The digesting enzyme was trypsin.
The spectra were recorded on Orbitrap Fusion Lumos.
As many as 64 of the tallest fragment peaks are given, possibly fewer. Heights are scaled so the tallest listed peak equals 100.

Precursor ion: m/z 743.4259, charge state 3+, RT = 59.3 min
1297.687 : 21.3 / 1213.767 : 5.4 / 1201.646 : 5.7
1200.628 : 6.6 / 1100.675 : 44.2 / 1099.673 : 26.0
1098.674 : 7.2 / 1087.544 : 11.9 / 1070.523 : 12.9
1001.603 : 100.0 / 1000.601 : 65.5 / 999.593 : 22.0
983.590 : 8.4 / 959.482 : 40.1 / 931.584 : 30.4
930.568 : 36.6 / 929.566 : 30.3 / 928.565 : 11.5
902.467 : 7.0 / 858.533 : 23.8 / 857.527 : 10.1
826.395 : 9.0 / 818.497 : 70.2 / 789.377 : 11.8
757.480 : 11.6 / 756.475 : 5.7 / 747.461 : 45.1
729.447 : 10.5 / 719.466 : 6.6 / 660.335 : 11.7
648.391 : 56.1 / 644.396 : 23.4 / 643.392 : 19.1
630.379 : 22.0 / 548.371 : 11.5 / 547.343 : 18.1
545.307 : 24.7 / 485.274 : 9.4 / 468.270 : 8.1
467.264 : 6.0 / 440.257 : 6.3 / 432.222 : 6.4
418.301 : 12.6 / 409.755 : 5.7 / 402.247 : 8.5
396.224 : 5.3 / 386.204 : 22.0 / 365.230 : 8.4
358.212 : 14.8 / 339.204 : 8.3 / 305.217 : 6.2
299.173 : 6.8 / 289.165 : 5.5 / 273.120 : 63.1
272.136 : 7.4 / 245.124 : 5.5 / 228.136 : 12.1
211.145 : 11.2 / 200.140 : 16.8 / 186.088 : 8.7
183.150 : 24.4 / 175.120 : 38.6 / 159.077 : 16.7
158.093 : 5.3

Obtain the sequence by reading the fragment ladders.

The precursor, m/z 743.4259 with charge state 3+, has neutral mass 2227.256 Da.

From the C-terminus, the y series, with water plus one proton (19.018) as its origin:
y1 175.120: +156.102 = R
y(n) 432.222: +257.102 = maybe A + W, or C(+57.02) + P, or E + Q; order not shown
y(n) 545.307: +113.085 = L/I
y(n) 660.335: +115.028 = D
y(n) 789.377: +129.042 = E
y(n) 902.467: +113.090 = L/I
y(n) 959.482: +57.015 = G
y(n) 1087.544: +128.062 = Q
y(n) 1200.628: +113.084 = L/I
y(n) 1297.687: +97.059 = P
Difference between MH+ and the last y ion: 930.58 = a gap of unknown composition

b ladder (N-terminus first), start = proton (1.007):
b1 418.301: +417.294 = L/I with the terminal +304.21
b2 547.343: +129.042 = E
b3 648.391: +101.048 = T
b4 747.461: +99.070 = V
b5 818.497: +71.036 = A
b6 931.584: +113.087 = L/I

Putting the steps together: [+304.2071]-LETVALPLQGLEDL[257.102 Da]R. This is not a full sequence. I and L are not distinguished.

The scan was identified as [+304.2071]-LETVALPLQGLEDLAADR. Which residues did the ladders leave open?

257.102 = AAD (calculated 257.101)
The peptide's calculated mass is 2227.238 Da.

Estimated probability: 0.99
Peak identities:
* 175.120 = y1+
* 432.222 = y4+
* 545.307 = y5+
* 660.335 = y6+
* 789.377 = y7+
* 902.467 = y8+
* 959.482 = y9+
* 1087.544 = y10+
* 1200.628 = y11+
* 1297.687 = y12+
* 418.301 = b1+
* 547.343 = b2+
* 648.391 = b3+
* 747.461 = b4+
* 818.497 = b5+
* 931.584 = b6+
* 158.093 = y1-NH3+
* 272.136 = y2-H2O+
* 273.120 = y2-NH3+
* 1070.523 = y10-NH3+
* 630.379 = b3-H2O+
* 729.447 = b4-H2O+
* 719.466 = a4+
* 183.150 = int(LP-CO)
* 186.088 = int(QG)
* 211.145 = int(LP)
* 299.173 = int(LQG)
* 339.204 = int(PLQ)
* 396.224 = int(PLQG)
* 305.217 = tag ion